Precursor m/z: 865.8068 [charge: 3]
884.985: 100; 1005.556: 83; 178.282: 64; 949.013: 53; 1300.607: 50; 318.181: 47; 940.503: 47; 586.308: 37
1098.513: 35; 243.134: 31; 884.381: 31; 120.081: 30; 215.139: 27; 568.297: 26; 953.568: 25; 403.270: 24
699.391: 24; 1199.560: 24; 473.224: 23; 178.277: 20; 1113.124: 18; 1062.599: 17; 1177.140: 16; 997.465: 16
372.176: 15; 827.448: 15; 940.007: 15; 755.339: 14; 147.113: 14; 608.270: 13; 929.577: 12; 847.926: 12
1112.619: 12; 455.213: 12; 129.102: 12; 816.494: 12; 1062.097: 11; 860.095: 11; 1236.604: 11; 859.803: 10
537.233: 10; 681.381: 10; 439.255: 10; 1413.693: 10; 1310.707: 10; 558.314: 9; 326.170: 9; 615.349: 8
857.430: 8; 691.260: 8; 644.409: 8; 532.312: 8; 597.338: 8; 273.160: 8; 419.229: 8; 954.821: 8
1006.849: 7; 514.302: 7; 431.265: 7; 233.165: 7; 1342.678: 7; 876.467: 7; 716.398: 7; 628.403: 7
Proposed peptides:
1. IEETLIQPTFIYGHPVEISPLAK, probability 0.90
Modified residues: none
Chemical formula: C122H191N27O35
Precursor neutral mass: 2594.399 Da
Labelled peaks: {"147.113": "y1", "628.403": "y6", "953.568": "y9", "1310.707": "y12", "884.985": "y16++", "949.013": "y17++", "1005.556": "y18++", "1062.097": "y19++", "1112.619": "y20++", "1177.140": "y21++", "243.134": "b2", "372.176": "b3", "473.224": "b4", "586.308": "b5", "699.391": "b6", "827.448": "b7", "129.102": "y1-H2O", "876.467": "y16-NH3++", "940.007": "y17-H2O++", "940.503": "y17-NH3++", "455.213": "b4-H2O", "568.297": "b5-H2O", "681.381": "b6-H2O", "215.139": "a2", "558.314": "a5", "859.803": "precursor-H2O+++", "326.170": "int PVE", "439.255": "int PVEI", "120.081": "immonium F", "1062.599": "y19++ isotope", "1113.124": "y20++ isotope"}

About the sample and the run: The specimen is from Bacillus subtilis subsp. subtilis str. 168. Sample details: strain: 168; material: cells, soluble proteome; treatment: in-cell crosslinking with DSSO; extract: crosslinked peptides enriched by cation exchange and size exclusion chromatography. enzyme=trypsin. Acquired on Orbitrap Fusion Lumos.